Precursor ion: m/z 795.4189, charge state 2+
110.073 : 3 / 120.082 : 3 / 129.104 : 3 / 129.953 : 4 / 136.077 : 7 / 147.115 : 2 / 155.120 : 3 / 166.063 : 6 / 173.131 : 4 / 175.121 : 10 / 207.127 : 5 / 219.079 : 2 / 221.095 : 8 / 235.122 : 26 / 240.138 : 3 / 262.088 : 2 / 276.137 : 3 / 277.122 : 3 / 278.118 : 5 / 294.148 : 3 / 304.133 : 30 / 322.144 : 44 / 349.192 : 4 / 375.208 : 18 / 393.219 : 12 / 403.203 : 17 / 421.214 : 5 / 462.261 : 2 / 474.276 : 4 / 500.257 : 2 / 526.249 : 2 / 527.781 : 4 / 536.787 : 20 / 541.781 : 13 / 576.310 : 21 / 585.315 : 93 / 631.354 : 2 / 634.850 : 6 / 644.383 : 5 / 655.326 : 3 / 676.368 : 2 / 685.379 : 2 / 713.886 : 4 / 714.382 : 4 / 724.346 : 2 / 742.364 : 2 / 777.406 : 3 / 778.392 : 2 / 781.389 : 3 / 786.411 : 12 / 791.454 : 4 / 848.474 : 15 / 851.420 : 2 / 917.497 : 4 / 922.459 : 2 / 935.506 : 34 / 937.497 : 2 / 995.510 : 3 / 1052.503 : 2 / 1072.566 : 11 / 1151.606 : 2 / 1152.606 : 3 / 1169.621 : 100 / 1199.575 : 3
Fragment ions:
ion	m/z
y1 +R	175.12
y4 +GLE	474.28
y6 +GL	644.38
y7 +F	791.45
y8 +G	848.47
y9 +S	935.51
y10 +H	1072.57
y10 2+	536.79
y11 +P	1169.62
y11 2+	585.32
y12 2+ +V	634.85
y13 2+ +T	685.38
y14 2+ +G	713.89
b2 +YG	221.10
b3 +T	322.14
b4 +V	421.21
b6 +PH	655.33
b7 +S	742.36
y9-H2O	917.50
y10-H2O 2+	527.78
y11-H2O	1151.61
y11-H2O 2+	576.31
y13-H2O 2+	676.37
b3-H2O	304.13
b4-H2O	403.20
b5-H2O	500.26
b7-H2O	724.35
a3	294.15
a4	393.22
p-H2O 2+	786.41
internal-PH-CO	207.13
internal-PH	235.12
internal-GFGL	375.21
internal-PHSGF	526.25
imm H	110.07
imm F	120.08
imm Y	136.08
y14 2+ isotope	714.38
y11-H2O isotope	1152.61
Likeliest peptide: YGTVPHSGFGLGLER
Chance of being right: 0.99
Explained intensity: 87%; Backbone bonds with an ion: 11 of 14; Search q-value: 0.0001; Observed mass: 1588.823 Da

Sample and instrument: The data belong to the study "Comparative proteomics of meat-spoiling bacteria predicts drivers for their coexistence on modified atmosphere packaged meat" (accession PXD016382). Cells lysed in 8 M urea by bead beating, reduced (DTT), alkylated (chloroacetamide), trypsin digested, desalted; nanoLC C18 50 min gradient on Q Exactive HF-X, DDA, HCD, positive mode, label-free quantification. Sample details: material: bacterial cells; medium: meat simulation medium; time: exponential growth phase. Proteolysis was carried out with trypsin. Measured on Q Exactive HF-X (HCD).